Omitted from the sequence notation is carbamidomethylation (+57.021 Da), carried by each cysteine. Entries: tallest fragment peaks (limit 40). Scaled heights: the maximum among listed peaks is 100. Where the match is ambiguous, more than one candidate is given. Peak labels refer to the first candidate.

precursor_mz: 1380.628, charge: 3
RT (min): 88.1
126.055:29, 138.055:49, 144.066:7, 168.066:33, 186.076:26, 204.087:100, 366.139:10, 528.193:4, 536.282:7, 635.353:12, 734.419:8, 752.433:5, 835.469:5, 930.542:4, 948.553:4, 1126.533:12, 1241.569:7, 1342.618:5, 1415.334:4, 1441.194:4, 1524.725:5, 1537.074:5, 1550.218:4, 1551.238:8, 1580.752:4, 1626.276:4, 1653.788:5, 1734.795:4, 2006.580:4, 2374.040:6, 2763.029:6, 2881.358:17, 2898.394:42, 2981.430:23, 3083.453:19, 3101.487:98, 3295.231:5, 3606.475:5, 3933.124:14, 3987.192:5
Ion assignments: 752.433 is y6, 1126.533 is y10, 1241.569 is y11, 1342.618 is y12, 536.282 is b5, 635.353 is b6, 734.419 is b7, 835.469 is b8, 948.553 is b9, 930.542 is b9-H2O, 138.055 is oxonium HexNAc fragment, 144.066 is oxonium HexNAc fragment, 168.066 is oxonium HexNAc-2H2O, 186.076 is oxonium HexNAc-H2O, 204.087 is oxonium HexNAc, 366.139 is oxonium HexHexNAc, 528.193 is oxonium Hex2HexNAc, 1551.238 is Y1^2, 2898.394 is Y0, 3101.487 is Y1
Ranking:
1. IIDGHVVTINETTYTDGSDDYSTLIR plus an N-glycan near 1241 Da; its composition is open [90%]

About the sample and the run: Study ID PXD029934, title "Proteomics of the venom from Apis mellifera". The sample derives from Apis mellifera. Conditions of this sample: material: crude venom. The sample was digested using trypsin. Data were collected on Q Exactive HF-X.